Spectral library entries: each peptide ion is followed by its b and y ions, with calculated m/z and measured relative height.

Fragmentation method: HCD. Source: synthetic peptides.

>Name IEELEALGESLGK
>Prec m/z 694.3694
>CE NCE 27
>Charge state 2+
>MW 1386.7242
|m/z (Th)|int|assignment|
|---:|---:|---:|
|1145.605|56|y11|
|1016.562|42|y10|
|903.478|90|y9|
|798.424|7|b7|
|774.436|100|y8|
|703.398|53|y7|
|685.340|21|b6|
|590.314|95|y6|
|533.293|7|y5|
|485.261|10|b4|
|404.250|21|y4|
|372.177|57|b3|
|317.218|9|y3|
|243.134|98|b2|
|204.134|17|y2|
|147.113|15|y1|

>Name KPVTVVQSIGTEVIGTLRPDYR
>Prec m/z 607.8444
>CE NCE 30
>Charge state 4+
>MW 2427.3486
|m/z (Th)|int|assignment|
|---:|---:|---:|
|952.583|2|b9|
|902.981|3|y16 2+|
|838.952|19|y15 2+|
|795.436|9|y14 2+|
|752.466|8|b7|
|738.894|100|y13 2+|
|710.383|18|y12 2+|
|659.859|14|y11 2+|
|624.408|18|b6|
|595.338|15|y10 2+|
|545.804|11|y9 2+|
|525.340|17|b5|
|489.262|5|y8 2+|
|426.271|3|b4|
|420.253|4|b8 2+|
|376.737|2|b7 2+|
|338.182|40|y2|
|325.223|2|b3|
|226.155|2|b2|
|175.119|2|y1|

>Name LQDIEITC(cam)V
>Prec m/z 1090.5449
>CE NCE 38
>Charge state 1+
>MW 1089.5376
|m/z (Th)|int|assignment|
|---:|---:|---:|
|599.304|7|b5|
|470.261|8|b4|
|379.165|3|y3|
|357.177|100|b3|
|278.117|14|y2|
|242.150|44|b2|

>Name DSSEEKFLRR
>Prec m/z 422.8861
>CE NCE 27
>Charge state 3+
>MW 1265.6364
|m/z (Th)|int|assignment|
|---:|---:|---:|
|591.373|1|y4|
|576.312|19|y9 2+|
|546.770|1|b9 2+|
|532.796|100|y8 2+|
|489.280|24|y7 2+|
|444.304|1|y3|
|424.759|14|y6 2+|
|419.141|1|b4|
|360.237|6|y5 2+|
|296.190|2|y4 2+|
|222.656|1|y3 2+|
|203.066|8|b2|
|175.119|3|y1|